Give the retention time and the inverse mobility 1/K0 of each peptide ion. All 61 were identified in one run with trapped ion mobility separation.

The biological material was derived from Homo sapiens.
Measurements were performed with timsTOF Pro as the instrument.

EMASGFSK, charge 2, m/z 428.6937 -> 1/K0 0.771, RT 21.4 min
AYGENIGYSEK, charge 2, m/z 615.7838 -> 1/K0 0.918, RT 31.9 min
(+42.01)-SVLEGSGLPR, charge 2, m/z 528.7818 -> 1/K0 0.884, RT 36.7 min
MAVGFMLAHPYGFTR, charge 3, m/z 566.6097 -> 1/K0 0.916, RT 70.9 min
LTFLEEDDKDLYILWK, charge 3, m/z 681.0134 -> 1/K0 0.902, RT 90.7 min
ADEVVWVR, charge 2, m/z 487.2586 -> 1/K0 0.845, RT 44.6 min
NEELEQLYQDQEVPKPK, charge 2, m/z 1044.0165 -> 1/K0 1.219, RT 52.2 min
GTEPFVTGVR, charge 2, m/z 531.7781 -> 1/K0 0.854, RT 40.6 min
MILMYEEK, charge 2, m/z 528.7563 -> 1/K0 0.885, RT 48.8 min
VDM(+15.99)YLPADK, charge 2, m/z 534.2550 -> 1/K0 0.858, RT 33.4 min
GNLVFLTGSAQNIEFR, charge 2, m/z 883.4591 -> 1/K0 1.105, RT 77.8 min
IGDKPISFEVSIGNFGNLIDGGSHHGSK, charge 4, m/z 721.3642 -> 1/K0 0.963, RT 77.6 min
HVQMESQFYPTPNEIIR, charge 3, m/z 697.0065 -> 1/K0 0.920, RT 61.9 min
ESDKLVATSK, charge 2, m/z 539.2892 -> 1/K0 0.852, RT 12.6 min
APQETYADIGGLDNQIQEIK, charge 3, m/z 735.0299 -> 1/K0 1.005, RT 69.5 min
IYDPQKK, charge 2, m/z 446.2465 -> 1/K0 0.801, RT 2.9 min
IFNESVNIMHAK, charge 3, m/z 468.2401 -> 1/K0 0.797, RT 46.1 min
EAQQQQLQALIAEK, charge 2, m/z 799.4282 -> 1/K0 1.052, RT 54.7 min
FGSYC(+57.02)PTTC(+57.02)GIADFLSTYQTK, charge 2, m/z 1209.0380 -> 1/K0 1.276, RT 86.1 min
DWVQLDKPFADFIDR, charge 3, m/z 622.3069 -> 1/K0 0.824, RT 90.3 min
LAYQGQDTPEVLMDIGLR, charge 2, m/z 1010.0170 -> 1/K0 1.208, RT 85.5 min
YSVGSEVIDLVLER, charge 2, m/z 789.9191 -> 1/K0 1.031, RT 91.8 min
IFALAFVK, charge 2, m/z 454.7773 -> 1/K0 0.809, RT 72.7 min
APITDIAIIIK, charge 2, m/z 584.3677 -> 1/K0 0.906, RT 76.1 min
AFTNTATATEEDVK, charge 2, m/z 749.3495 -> 1/K0 0.994, RT 35.2 min
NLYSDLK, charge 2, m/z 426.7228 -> 1/K0 0.793, RT 36.1 min
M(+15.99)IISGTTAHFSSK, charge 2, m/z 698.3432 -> 1/K0 1.010, RT 31.8 min
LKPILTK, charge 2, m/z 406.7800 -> 1/K0 0.767, RT 23.5 min
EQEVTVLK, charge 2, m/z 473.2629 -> 1/K0 0.825, RT 30.8 min
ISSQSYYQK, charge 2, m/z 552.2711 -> 1/K0 0.870, RT 21.8 min
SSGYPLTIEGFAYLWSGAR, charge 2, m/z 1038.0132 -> 1/K0 1.184, RT 102.9 min
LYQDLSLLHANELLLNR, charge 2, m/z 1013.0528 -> 1/K0 1.226, RT 81.0 min
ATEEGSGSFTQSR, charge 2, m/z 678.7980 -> 1/K0 0.935, RT 21.3 min
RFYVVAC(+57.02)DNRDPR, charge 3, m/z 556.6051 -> 1/K0 0.871, RT 29.7 min
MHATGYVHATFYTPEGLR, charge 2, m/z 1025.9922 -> 1/K0 1.168, RT 50.1 min
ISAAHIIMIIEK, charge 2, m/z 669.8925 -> 1/K0 1.011, RT 64.5 min
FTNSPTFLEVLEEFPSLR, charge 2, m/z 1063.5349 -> 1/K0 1.201, RT 107.0 min
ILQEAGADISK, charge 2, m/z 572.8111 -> 1/K0 0.894, RT 34.8 min
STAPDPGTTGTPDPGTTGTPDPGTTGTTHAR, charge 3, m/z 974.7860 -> 1/K0 1.041, RT 36.8 min
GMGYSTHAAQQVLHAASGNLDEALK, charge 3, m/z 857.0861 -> 1/K0 1.049, RT 65.0 min
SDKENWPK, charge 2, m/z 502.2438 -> 1/K0 0.814, RT 12.2 min
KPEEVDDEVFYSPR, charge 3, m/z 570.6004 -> 1/K0 0.864, RT 44.3 min
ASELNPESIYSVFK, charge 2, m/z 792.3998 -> 1/K0 1.027, RT 80.3 min
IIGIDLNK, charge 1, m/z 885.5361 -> 1/K0 1.129, RT 41.2 min
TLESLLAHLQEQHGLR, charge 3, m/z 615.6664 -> 1/K0 0.892, RT 67.3 min
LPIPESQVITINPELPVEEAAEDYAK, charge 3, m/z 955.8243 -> 1/K0 1.035, RT 96.6 min
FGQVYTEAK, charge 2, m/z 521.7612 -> 1/K0 0.852, RT 30.2 min
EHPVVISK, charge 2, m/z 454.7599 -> 1/K0 0.822, RT 15.7 min
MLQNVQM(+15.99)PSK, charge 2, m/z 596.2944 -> 1/K0 0.883, RT 26.7 min
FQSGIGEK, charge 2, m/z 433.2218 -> 1/K0 0.780, RT 21.6 min
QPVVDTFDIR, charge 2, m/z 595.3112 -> 1/K0 0.930, RT 55.8 min
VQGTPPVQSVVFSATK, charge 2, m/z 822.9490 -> 1/K0 1.080, RT 57.8 min
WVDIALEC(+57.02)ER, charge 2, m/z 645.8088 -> 1/K0 0.938, RT 59.2 min
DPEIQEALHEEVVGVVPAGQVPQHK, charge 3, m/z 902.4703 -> 1/K0 1.104, RT 66.7 min
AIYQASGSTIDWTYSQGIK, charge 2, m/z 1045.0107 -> 1/K0 1.184, RT 66.3 min
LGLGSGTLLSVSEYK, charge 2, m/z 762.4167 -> 1/K0 1.059, RT 71.3 min
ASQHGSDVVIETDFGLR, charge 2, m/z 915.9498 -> 1/K0 1.102, RT 57.5 min
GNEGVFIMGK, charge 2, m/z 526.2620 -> 1/K0 0.862, RT 46.8 min
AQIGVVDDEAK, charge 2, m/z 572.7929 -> 1/K0 0.905, RT 32.6 min
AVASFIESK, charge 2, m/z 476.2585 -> 1/K0 0.815, RT 38.5 min
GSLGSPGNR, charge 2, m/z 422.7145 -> 1/K0 0.760, RT 8.0 min